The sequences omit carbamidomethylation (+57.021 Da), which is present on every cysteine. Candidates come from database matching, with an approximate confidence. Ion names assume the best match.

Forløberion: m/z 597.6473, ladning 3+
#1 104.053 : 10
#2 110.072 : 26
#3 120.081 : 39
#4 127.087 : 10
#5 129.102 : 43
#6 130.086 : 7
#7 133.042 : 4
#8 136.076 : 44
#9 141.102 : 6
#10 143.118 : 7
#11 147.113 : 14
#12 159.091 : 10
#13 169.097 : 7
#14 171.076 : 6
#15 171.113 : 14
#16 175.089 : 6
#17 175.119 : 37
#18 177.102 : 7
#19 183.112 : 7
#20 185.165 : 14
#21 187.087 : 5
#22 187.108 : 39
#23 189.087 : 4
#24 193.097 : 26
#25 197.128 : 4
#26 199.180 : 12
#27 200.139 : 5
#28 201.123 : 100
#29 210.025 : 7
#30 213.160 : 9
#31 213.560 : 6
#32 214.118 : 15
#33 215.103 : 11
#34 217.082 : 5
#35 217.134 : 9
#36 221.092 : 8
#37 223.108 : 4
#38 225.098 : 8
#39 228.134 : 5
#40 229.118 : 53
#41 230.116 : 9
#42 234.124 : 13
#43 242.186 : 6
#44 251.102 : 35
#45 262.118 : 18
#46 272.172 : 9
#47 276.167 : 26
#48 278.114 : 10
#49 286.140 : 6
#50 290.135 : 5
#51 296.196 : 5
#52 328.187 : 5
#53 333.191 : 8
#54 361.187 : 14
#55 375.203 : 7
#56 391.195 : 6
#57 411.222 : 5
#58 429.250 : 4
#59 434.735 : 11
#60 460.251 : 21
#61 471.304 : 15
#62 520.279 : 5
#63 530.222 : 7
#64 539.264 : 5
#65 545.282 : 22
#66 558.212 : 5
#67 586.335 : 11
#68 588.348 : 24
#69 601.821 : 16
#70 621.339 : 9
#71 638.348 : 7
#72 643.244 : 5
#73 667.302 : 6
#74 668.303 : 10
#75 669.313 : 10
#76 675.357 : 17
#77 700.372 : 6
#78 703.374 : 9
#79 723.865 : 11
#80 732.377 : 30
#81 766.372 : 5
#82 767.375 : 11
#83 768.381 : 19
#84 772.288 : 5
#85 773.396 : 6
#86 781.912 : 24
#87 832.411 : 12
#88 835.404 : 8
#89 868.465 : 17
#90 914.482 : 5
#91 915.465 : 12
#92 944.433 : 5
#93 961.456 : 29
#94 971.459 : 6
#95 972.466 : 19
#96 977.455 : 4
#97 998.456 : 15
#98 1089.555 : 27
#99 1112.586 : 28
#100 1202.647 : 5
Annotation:
120.08  imm. F
175.12  y(1)
201.12  a(2)
229.12  b(2)
286.14  int GID
328.19  b(3)
361.19  int VNF
375.20  int NFI
460.25  y(4)
545.28  y(9)²⁺
588.35  y(5)
601.82  y(10)²⁺
675.36  y(11)²⁺
703.37  y(6)
723.87  y(12)-NH3²⁺
732.38  y(12)²⁺
773.40  y(13)-NH3²⁺
781.91  y(13)²⁺
832.41  y(7)
944.43  y(8)-NH3
961.46  y(8)
1089.56  y(9)
1202.65  y(10)
Best candidate: DLVNFIKEEDKGIDR, probability 99%
Modifications: none; Chemical formula: C78H127N21O27; Calculated monoisotopic mass: 1789.9210 Da; Mass error: -0.5 ppm; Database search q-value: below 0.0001; Observed mass: 1789.920 Da
Probable co-eluting peptide: LIEHGAFDDVDVAMMSHPFPANDAKPR/5 at m/z 596.89, with y(2) 272.17, y(4) 471.30, y(5) 586.34, b(6) 621.34, y(6) 700.37, y(8) 868.47, b(9) 998.46, y(10) 1112.59

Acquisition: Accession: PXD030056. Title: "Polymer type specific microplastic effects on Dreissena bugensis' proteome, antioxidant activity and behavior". Species: Dreissena rostriformis bugensis. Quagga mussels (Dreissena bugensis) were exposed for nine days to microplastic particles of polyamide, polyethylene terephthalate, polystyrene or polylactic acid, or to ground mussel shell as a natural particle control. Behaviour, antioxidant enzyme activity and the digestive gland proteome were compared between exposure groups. Conditions of this sample: material: digestive gland. Proteolysis was carried out with trypsin. The mass spectrometer was Q Exactive HF-X.